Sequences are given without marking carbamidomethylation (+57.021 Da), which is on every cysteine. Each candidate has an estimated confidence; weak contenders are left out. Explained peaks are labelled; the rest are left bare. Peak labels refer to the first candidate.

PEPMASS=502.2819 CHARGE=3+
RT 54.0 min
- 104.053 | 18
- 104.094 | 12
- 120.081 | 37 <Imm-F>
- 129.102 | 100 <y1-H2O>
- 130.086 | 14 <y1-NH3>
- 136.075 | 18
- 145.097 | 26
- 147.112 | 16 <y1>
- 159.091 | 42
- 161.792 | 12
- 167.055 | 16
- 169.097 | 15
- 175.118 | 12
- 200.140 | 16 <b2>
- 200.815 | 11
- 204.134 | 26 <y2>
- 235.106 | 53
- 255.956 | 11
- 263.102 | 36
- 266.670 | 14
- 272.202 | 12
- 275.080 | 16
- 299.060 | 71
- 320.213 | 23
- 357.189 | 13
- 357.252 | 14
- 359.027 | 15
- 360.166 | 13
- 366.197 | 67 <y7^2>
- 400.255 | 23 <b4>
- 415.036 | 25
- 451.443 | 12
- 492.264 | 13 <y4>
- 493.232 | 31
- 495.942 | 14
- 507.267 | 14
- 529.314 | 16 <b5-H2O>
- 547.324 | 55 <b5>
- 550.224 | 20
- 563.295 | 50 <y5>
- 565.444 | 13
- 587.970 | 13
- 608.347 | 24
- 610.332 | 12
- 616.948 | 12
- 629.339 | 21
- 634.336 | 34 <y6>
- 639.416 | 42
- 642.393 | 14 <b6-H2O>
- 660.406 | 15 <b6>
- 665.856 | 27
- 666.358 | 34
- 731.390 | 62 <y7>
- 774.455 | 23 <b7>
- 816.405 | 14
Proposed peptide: KATVFLNPAACKGK, 0.99
PTMs: only the fixed ones; Formula: C67H113N19O18S; Theoretical neutral mass: 1503.8232 Da; Matched intensity: 42%; Bond coverage: 10 of 13; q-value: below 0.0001; Measured neutral mass: 1503.824 Da; Order not fixed by the main ion series: K1-A2, T3-V4, C11-K12

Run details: The study's record names Homo sapiens and Mus musculus. Enzymatic digestion was performed using trypsin. Data acquired on Q Exactive.